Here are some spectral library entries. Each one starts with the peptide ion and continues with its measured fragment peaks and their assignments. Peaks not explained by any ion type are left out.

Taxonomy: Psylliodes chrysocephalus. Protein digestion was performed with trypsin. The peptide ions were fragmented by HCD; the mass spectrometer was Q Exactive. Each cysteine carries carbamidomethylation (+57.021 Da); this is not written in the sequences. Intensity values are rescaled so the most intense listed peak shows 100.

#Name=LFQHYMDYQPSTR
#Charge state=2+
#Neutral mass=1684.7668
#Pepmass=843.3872
#peak_mz,Rel. Int.,annotation
120.08,8,F immonium
175.12,21,y1
233.17,27,a2
261.16,18,b2
389.22,6,b3
413.19,5,int FQH
443.23,6,y4-NH3
460.25,52,y4
498.29,26,a4
526.28,21,b4
570.29,4,y5-H2O
588.30,61,y5
649.29,72,y10²⁺
661.35,9,a5
689.35,22,b5
704.32,22,y11-H2O²⁺
704.81,30,y11-NH3²⁺
751.37,51,y6
786.85,23,y12²⁺
834.88,9,prec-NH3²⁺
866.40,28,y7
935.41,9,b7
997.44,70,y8
1160.50,100,y9
1226.52,5,b9
1297.56,47,y10
$$$$
Match confidence: almost certain, 99%